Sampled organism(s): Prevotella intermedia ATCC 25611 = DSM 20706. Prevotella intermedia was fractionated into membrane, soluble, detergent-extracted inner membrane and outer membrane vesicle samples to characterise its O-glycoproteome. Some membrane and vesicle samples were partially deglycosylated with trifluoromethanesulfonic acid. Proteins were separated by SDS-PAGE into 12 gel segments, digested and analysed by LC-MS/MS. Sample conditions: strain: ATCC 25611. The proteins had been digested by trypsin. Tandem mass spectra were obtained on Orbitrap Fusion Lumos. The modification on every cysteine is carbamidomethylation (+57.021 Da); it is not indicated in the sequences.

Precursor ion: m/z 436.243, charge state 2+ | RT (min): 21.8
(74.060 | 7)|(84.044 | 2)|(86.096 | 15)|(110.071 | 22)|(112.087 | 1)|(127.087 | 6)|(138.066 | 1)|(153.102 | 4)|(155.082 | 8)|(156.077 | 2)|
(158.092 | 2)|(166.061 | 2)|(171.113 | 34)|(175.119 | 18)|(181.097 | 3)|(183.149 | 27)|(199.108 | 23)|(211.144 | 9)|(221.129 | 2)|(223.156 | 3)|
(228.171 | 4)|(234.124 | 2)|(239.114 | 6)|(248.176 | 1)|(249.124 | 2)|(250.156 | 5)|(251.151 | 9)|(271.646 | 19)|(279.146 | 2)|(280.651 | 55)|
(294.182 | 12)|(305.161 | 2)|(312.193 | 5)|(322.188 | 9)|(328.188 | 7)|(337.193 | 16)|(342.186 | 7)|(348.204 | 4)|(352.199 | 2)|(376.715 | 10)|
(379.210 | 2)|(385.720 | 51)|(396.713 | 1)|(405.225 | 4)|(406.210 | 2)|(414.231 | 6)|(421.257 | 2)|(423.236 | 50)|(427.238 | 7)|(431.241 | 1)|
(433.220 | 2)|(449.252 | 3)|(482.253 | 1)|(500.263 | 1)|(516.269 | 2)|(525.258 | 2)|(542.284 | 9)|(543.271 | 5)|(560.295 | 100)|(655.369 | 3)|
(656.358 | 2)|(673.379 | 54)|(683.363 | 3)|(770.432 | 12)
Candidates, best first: {"TPLHTFR": "firm"}
Monoisotopic mass: 870.4712 Da
Intensity explained: 90%
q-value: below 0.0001
Order taken from the database: none
Explained peaks:
m/z 74.060: a1
m/z 86.096: immonium L/I
m/z 110.071: immonium H
m/z 112.087: immonium R-17
m/z 158.092: y1-17
m/z 171.113: a2
m/z 175.119: y1
m/z 181.097: b2-18
m/z 183.149: int PL-28
m/z 199.108: b2
m/z 211.144: int PL
m/z 221.129: int TF-28
m/z 223.156: int LH-28
m/z 239.114: int HT
m/z 249.124: int TF
m/z 251.151: int LH
m/z 271.646: y4-18(2+)
m/z 280.651: y4(2+)
m/z 294.182: b3-18
m/z 305.161: y2-17
m/z 312.193: b3
m/z 322.188: y2
m/z 328.188: y5-18(2+)
m/z 337.193: y5(2+)
m/z 348.204: int PLH
m/z 352.199: int LHT
m/z 376.715: y6-18(2+)
m/z 385.720: y6(2+)
m/z 405.225: y3-18
m/z 406.210: y3-17
m/z 421.257: a4
m/z 423.236: y3
m/z 427.238: p-18(2+)
m/z 431.241: b4-18
m/z 449.252: b4
m/z 542.284: y4-18
m/z 543.271: y4-17
m/z 560.295: y4
m/z 655.369: y5-18
m/z 656.358: y5-17
m/z 673.379: y5
m/z 770.432: y6